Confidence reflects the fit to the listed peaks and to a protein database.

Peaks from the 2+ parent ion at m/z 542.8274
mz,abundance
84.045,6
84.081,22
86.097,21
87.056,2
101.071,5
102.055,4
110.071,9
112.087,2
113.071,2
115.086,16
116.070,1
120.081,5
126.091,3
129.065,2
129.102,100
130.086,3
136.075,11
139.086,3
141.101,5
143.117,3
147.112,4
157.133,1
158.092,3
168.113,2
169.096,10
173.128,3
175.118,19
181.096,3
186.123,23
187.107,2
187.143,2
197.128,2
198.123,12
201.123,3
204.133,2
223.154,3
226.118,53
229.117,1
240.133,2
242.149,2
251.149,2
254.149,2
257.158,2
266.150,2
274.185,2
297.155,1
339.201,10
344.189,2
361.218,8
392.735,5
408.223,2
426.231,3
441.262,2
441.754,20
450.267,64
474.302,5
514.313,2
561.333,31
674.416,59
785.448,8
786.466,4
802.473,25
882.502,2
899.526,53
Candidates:
1) GKPQLSISVR, very strong
Mods: none
Elemental formula: C47H85N15O14
Error: +0.2 ppm
Cleavages seen: 9 of 9
Precursor neutral mass: 1083.640 Da
Cleavage: one end was not made by the enzyme
Order not shown by the fragments: none
Matched peaks:
- 84.045: immonium Q-NH3
- 84.081: immonium K-NH3
- 86.097: immonium L/I
- 101.071: immonium Q
- 112.087: immonium R-NH3
- 158.092: y(1)-NH3
- 168.113: b(2)-H2O
- 169.096: b(2)-NH3
- 173.128: internal LS-CO
- 175.118: y(1)
- 186.123: b(2)
- 187.107: internal SV
- 198.123: internal PQ-CO
- 201.123: internal LS
- 226.118: internal PQ
- 242.149: internal QL
- 254.149: b(5)-NH3²⁺
- 257.158: y(2)-NH3
- 266.150: b(3)-NH3
- 274.185: y(2)
- 339.201: internal PQL
- 344.189: y(3)-NH3
- 361.218: y(3)
- 392.735: y(7)-H2O²⁺
- 426.231: internal PQLS
- 441.262: y(8)-H2O²⁺
- 441.754: y(8)-NH3²⁺
- 450.267: y(8)²⁺
- 474.302: y(4)
- 514.313: y(9)²⁺
- 561.333: y(5)
- 674.416: y(6)
- 785.448: y(7)-NH3
- 802.473: y(7)
- 882.502: y(8)-NH3
- 899.526: y(8)

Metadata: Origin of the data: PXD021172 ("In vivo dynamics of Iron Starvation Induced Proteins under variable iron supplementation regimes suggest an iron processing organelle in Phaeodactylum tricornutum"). Sample from Phaeodactylum tricornutum. Sample details: material: cells. The protease used was trypsin. Measurements were performed with Q Exactive Plus as the instrument.